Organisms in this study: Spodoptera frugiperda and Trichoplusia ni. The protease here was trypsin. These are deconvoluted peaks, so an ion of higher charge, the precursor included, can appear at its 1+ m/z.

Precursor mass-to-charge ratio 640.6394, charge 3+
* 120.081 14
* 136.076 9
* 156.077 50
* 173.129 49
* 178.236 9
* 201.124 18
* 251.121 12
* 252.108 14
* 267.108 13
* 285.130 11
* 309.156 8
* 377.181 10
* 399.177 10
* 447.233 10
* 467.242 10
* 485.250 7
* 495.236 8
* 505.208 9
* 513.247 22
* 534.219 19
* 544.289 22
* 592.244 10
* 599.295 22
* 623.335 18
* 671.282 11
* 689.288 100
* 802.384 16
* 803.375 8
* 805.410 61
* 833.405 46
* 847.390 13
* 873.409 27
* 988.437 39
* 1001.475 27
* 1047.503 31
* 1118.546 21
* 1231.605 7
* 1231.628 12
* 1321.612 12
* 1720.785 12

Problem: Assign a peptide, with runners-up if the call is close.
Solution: SLFHNPHVN(deam)ALPSGYEH (99%)

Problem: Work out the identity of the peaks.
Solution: y1 at 156.077, y4 at 505.208, y5 at 592.244, y6 at 689.288, y7 at 802.384, y8 at 873.409, y9 at 988.437, y12 at 1321.612, b2 at 201.124, b4 at 485.250, b5 at 599.295, b7 at 833.405, b9 at 1047.503, b10 at 1118.546, b11 at 1231.628, y2-H2O at 267.108, y6-H2O at 671.282, b4-H2O at 467.242, a2 at 173.129, a7 at 805.410, int HN at 252.108, int FHN at 399.177, int PSGYE at 534.219, Imm-F at 120.081, Imm-Y at 136.076

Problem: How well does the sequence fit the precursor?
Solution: The calculated m/z equals 640.6393; accordingly, the error equals +0.1 ppm.

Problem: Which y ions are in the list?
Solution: y1, y4, y5, y6, y7, y8, y9 and y12.

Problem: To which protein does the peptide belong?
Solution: Cytochrome c oxidase subunit (LOC118269158, A0A2H1V0U9, Spodoptera frugiperda), residues 91 to 107 (not unique: other genes encoding it, 1).

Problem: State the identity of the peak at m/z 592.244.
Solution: m/z 592.244 = y5; the last 5 residues (SGYEH), charge 1+.